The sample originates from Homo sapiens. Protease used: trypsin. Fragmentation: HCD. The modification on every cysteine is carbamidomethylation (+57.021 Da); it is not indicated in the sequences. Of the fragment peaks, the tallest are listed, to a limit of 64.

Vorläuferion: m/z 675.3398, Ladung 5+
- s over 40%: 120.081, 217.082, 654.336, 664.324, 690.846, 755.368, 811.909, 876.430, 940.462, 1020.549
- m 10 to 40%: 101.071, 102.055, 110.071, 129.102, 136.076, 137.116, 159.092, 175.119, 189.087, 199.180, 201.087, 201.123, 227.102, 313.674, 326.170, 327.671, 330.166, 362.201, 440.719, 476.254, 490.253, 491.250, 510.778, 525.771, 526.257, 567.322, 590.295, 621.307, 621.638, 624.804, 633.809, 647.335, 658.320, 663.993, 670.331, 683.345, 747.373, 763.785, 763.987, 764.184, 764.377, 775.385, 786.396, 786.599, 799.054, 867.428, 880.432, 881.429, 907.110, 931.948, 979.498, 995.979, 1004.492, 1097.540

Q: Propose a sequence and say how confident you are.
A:
1) HKGSPFPEVAESVQQELESYRAQEDEVKR (prob. 99%)

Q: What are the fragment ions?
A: Imm-Q = 101.071, Imm-E = 102.055, Imm-H = 110.071, Imm-F = 120.081, Imm-Y = 136.076, y(1) = 175.119, int ES-CO = 189.087, int AE = 201.087, int ES = 217.082, int PE = 227.102, int PEV = 326.170, b(6)++ = 327.671, int LES = 330.166, b(8)++ = 440.719, b(9)++ = 490.253, b(10)++ = 525.771, b(11)++ = 590.295, b(12)-H2O++ = 624.804, b(12)++ = 633.809, y(10)++ = 647.335, b(6) = 654.336, b(13)++ = 683.345, y(11)++ = 690.846, b(14)++ = 747.373, y(12)++ = 755.368, y(13)++ = 811.909, y(14)-H2O++ = 867.428, y(14)++ = 876.430, b(8) = 880.432, b(8) iso1 = 881.429, y(23)+++ = 907.110, y(15)-NH3++ = 931.948, y(15)++ = 940.462, b(9) = 979.498, y(16)-NH3++ = 995.979, y(16)++ = 1004.492, y(18)++ = 1097.540

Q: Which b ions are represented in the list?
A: b6, b8, b9, b10, b11, b12, b13 and b14.